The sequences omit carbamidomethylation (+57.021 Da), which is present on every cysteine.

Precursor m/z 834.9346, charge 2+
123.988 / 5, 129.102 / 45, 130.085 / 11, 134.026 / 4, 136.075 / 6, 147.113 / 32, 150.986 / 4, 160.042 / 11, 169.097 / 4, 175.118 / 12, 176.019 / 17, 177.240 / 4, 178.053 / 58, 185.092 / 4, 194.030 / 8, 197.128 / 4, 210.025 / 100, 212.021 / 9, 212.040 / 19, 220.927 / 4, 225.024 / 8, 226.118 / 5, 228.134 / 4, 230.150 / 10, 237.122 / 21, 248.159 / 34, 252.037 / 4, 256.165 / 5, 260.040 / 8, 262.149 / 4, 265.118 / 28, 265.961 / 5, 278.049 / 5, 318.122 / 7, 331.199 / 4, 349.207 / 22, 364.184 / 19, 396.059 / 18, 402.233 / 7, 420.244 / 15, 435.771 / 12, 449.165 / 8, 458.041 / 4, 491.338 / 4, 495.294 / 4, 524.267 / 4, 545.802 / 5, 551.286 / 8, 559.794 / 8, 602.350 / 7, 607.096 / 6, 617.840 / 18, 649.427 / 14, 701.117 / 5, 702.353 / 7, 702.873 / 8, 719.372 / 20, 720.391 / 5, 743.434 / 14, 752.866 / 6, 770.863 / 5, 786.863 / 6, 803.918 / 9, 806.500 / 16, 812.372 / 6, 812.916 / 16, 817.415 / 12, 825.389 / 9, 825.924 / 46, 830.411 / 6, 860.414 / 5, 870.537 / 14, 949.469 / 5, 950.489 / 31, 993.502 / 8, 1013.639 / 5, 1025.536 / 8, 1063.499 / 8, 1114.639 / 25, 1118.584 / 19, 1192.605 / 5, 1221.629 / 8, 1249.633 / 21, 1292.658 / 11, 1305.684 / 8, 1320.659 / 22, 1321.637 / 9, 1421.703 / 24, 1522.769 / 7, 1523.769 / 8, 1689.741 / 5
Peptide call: TYVISRTEPAMATTK (99%)
Modifications: none; Elemental formula: C72H121N19O24S; Precursor mass error: -0.4 ppm; Backbone bonds with an ion: 11 of 14; Source protein: E3 ubiquitin-protein ligase RBBP6 (RBBP6, Q7Z6E9); Residues whose order the peaks leave open: T1-Y2, S5-R6, T7-E8
Labelled peaks:
825.924 → precursor-H2O^2
129.102 → y1-H2O
248.159 → y2
147.113 → y1
950.489 → b8
265.118 → b2
1421.703 → b13
349.207 → y3
1320.659 → b12
1249.633 → b11
237.122 → a2
719.372 → y7
364.184 → b3
1118.584 → b10
420.244 → y4
130.085 → y1-NH3
1292.658 → a12
230.150 → y2-H2O
702.873 → y13^2
559.794 → b10^2
1523.769 → b14 isotope
1305.684 → y12
551.286 → y5
1221.629 → a11
402.233 → y4-H2O
1522.769 → b14
702.353 → y7-NH3
136.075 → immonium Y
830.411 → y8-H2O
752.866 → b14-H2O^2
949.469 → y9
720.391 → b6
1192.605 → y11
331.199 → y3-H2O
524.267 → b9^2
169.097 → internal PA

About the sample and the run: The study covers Homo sapiens and Mus musculus. Digested with trypsin. Measurements were performed with Q Exactive as the instrument.